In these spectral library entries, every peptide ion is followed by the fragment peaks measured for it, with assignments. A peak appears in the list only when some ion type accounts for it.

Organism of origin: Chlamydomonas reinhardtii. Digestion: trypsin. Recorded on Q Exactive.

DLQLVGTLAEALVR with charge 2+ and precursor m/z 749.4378
[
357.1800 / 48 "b3"
442.2660 / 11 "a4"
470.2630 / 14 "b4"
569.3250 / 6 "b5"
626.3540 / 6 "b6"
658.3900 / 41 "y6"
771.4700 / 30 "y7"
872.5240 / 8 "y8"
911.5130 / 12 "b9"
929.5410 / 100 "y9"
1028.6140 / 28 "y10"
]
Chance of being right: 0.99

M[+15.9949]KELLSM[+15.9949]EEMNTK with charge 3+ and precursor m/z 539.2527
[
424.2110 / 44 "b7-H2O++"
493.1600 / 11 "int SM[+15.9949]EE"
493.2420 / 96 "y4"
518.2590 / 32 "b4"
622.2960 / 11 "y5"
631.3500 / 11 "b5"
700.3610 / 38 "b6-H2O"
733.3210 / 69 "y6-H2O"
751.3220 / 100 "y6"
898.3610 / 11 "y7"
]
Chance of being right: 0.99

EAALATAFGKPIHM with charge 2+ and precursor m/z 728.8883
[
272.1240 / 62 "b3"
287.1220 / 28 "y2"
367.2030 / 24 "b4-H2O"
385.2030 / 24 "b4"
497.2550 / 100 "y4"
529.2840 / 31 "b11++"
539.2810 / 48 "b6-H2O"
557.2900 / 16 "b6"
584.3200 / 25 "y11-H2O++"
593.3250 / 28 "y11++"
610.3240 / 17 "b7-H2O"
625.3490 / 88 "y5"
628.3250 / 13 "b7"
682.3740 / 51 "y6"
829.4480 / 16 "y7"
832.4200 / 14 "b9"
900.4890 / 53 "y8"
1001.5270 / 51 "y9"
1054.5510 / 25 "y10-H2O"
1072.5560 / 57 "y10"
]
Chance of being right: 0.99

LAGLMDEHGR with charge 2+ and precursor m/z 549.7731
[
355.2350 / 30 "b4"
369.1990 / 23 "y3"
457.7180 / 60 "y8++"
498.2480 / 12 "y4"
595.2510 / 19 "y5-H2O"
613.2720 / 48 "y5"
744.3090 / 100 "y6"
857.4020 / 16 "y7"
914.4190 / 32 "y8"
985.4470 / 21 "y9"
]
Chance of being right: 0.99